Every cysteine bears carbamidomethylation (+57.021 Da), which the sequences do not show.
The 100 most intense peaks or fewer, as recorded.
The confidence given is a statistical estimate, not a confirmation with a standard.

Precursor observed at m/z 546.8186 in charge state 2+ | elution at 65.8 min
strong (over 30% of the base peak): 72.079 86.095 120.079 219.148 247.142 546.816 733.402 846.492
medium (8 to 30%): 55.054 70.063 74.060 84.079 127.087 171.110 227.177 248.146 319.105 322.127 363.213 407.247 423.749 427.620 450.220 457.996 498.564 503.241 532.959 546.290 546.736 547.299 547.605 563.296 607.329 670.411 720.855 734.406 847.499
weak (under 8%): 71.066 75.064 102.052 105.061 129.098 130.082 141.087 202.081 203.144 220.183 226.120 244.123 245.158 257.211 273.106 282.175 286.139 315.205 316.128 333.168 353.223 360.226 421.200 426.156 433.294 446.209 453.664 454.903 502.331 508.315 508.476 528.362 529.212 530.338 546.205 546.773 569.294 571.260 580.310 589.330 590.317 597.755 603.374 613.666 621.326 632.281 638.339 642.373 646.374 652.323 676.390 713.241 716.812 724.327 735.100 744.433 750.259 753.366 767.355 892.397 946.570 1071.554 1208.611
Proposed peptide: FVIGILSSEK, 99%
Calculated monoisotopic mass: 1091.6227 Da; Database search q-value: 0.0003; From protein: Histone deacetylase HDT1 (L484_003565, W9RRE3); Precursor neutral mass: 1091.623 Da; Order taken from the database: F1-V2, S7-K10
Matched peaks: 72.079 -> imm V | 84.079 -> imm K-NH3 | 86.095 -> imm L/I | 120.079 -> imm F | 219.148 -> a2+ | 227.177 -> internal IL | 247.142 -> b2+ | 248.146 -> b2+ isotope | 360.226 -> b3+ | 423.749 -> y8++ | 450.220 -> y4+ | 530.338 -> b5+ | 546.816 -> parent++ | 563.296 -> y5+ | 676.390 -> y6+ | 733.402 -> y7+ | 734.406 -> y7+ isotope | 846.492 -> y8+ | 847.499 -> y8+ isotope

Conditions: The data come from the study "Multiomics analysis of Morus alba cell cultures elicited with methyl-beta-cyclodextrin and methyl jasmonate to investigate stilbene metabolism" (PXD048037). Source organism: Morus alba. Sample details: material: suspension culture cells; extract: total protein, phenol extraction, tryptic digest. Proteolysis: trypsin. Data were collected with CID fragmentation on 6550 iFunnel Q-TOF LC/MS.